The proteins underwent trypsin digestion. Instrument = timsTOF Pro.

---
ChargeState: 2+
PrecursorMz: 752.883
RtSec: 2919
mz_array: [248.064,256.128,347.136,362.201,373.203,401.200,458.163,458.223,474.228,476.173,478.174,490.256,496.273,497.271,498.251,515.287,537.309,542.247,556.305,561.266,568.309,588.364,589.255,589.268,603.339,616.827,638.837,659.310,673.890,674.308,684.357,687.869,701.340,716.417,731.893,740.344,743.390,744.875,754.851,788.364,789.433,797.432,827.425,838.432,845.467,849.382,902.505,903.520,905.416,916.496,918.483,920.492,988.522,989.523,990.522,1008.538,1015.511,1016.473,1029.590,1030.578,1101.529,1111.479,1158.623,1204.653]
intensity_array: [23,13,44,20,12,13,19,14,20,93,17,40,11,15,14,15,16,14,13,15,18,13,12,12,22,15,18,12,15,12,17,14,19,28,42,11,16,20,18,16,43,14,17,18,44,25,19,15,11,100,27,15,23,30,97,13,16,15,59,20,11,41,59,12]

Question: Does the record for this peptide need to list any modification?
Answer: Yes. Present: carbamidomethylation on C2.

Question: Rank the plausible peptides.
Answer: SC[+57.0215]VEIAELLQQSK
Match confidence: high

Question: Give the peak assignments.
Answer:
y3	362.201
y4	490.256
y5	603.339
y6	716.417
y7	845.467
y8	916.496
y9	1029.590
y9^2+	515.287
y10	1158.623
b2	248.064
b3	347.136
b4	476.173
b5	589.268
b9	1015.511
b4-H2O	458.163
a5	561.266

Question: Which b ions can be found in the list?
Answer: b2, b3, b4, b5 and b9.

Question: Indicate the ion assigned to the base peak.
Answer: m/z 916.496 is y8: the last 8 residues (AELLQQSK), charge 1+.